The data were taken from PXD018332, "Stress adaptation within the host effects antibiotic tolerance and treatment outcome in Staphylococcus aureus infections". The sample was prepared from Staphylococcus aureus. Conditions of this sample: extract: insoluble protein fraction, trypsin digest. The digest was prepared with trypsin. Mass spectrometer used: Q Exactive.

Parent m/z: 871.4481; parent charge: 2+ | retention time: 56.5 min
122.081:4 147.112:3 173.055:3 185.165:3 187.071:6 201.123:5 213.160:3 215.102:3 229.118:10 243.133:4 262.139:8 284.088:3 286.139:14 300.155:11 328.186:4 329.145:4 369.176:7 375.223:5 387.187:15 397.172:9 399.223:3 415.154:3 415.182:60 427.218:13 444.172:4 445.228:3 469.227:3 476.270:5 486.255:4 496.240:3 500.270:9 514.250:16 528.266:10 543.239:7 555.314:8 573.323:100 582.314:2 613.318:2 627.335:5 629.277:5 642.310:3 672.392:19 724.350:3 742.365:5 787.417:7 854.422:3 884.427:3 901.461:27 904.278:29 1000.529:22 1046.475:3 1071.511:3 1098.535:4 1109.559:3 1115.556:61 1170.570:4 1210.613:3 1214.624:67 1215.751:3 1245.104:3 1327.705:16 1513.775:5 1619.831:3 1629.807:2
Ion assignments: y1 147.11, int(DG) 173.06, int(IV-CO) 185.17, int(GE) 187.07, a2 201.12, int(IV) 213.16, int(VD) 215.10, b2 229.12, int(EI) 243.13, y2 262.14, b3 286.14, int(GEI) 300.16, int(IVD) 328.19, int(DVN) 329.15, y3 375.22, a4 387.19, b4-H2O 397.17, int(GEIV) 399.22, b4 415.18, int(PTLD) 427.22, int(DVND) 444.17, y4 476.27, a5 500.27, b5 528.27, y5-H2O 555.31, y5 573.32, b6 627.34, y6 672.39, b7-H2O 724.35, b7 742.37, y7 787.42, y8-NH3 884.43, y8 901.46, y9 1000.53, y10-NH3 1098.54, y10 1115.56, y11 1214.62, y12 1327.71, y14 1513.78
Best candidate: IDGEIVDVNDVPTLDK
Estimated confidence: almost certain, 99%
Next best: -
PTMs: none | Formula: C75H124N18O29 | Theoretical neutral mass: 1740.8782 Da | Bond coverage: 14 of 15 | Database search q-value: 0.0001 | Protein: UvrABC system protein A (uvrA, P63382) | Location: 181-196 | Taxon: Staphylococcus aureus | Observed mass: 1740.882 Da | Order not fixed by the main ion series: I1-D2